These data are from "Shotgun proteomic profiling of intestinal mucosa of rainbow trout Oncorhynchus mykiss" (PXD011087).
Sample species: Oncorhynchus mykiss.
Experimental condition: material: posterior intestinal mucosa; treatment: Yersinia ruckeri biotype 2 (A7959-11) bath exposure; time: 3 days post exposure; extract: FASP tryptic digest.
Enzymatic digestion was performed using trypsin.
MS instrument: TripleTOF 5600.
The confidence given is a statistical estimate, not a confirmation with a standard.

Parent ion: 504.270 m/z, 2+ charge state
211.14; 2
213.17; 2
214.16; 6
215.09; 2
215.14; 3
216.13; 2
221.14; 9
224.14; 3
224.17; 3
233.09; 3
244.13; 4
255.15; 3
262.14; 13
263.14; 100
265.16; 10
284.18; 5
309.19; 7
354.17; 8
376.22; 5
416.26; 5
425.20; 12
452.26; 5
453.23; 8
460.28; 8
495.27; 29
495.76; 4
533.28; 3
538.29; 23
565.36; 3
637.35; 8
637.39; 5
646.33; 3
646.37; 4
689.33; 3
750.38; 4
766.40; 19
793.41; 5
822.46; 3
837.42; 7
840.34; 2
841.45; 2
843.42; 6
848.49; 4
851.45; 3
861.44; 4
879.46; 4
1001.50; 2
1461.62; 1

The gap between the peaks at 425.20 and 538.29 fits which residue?
For a gap of 113.09, the match is leucine or isoleucine (L/I), with residue mass 113.08.

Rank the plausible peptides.
1) QLEVLYDK 90%

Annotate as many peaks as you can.
a2 (214.16), b2-18 (224.14), y2-18 (244.13), y2 (262.14), b3-17 (354.17), internal VLY (376.22), y3 (425.20), b4-18 (452.26), b4-17 (453.23), precursor-18^2+ (495.27), precursor-17^2+ (495.76), y4 (538.29), y5 (637.35), y6 (766.40), b7-18 (843.42), b7 (861.44)

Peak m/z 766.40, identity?
The ion y6 gives the peak at m/z 766.40; it corresponds to the last 6 residues (EVLYDK), charge 1+.